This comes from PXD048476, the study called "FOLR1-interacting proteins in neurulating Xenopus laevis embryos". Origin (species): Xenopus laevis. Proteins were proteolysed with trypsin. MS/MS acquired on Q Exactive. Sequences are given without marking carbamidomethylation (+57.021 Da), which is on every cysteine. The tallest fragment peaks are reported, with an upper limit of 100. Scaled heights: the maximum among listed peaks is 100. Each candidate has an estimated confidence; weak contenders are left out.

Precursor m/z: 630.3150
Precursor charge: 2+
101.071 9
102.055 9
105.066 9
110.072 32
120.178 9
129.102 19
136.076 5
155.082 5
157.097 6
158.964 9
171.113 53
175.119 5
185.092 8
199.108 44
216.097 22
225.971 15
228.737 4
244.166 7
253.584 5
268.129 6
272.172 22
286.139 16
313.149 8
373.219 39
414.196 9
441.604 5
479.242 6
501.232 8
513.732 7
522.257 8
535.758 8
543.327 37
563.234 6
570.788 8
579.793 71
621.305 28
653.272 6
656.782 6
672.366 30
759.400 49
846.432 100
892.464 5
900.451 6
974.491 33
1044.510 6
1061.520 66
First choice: TPSQSSEGITPR
Estimated probability: 0.99
Modifications: none
Precursor mass error: +0.1 ppm
Explained intensity: 81%
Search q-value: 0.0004
Annotated peaks:
  175.119 y1 +R
  272.172 y2 +P
  373.219 y3 +T
  543.327 y5 +GI
  672.366 y6 +E
  759.400 y7 +S
  846.432 y8 +S
  974.491 y9 +Q
  1061.520 y10 +S
  579.793 y11++ +P
  199.108 b2 +TP
  286.139 b3 +S
  414.196 b4 +Q
  501.232 b5 +S
  479.242 y9-NH3++
  1044.510 y10-NH3
  522.257 y10-H2O++
  570.788 y11-H2O++
  268.129 b3-H2O
  171.113 a2
  621.305 prec-H2O++
  157.097 int(PS-CO)
  185.092 int(PS)
  216.097 int(SQ)
  313.149 int(PSQ)
  101.071 Q immonium
  102.055 E immonium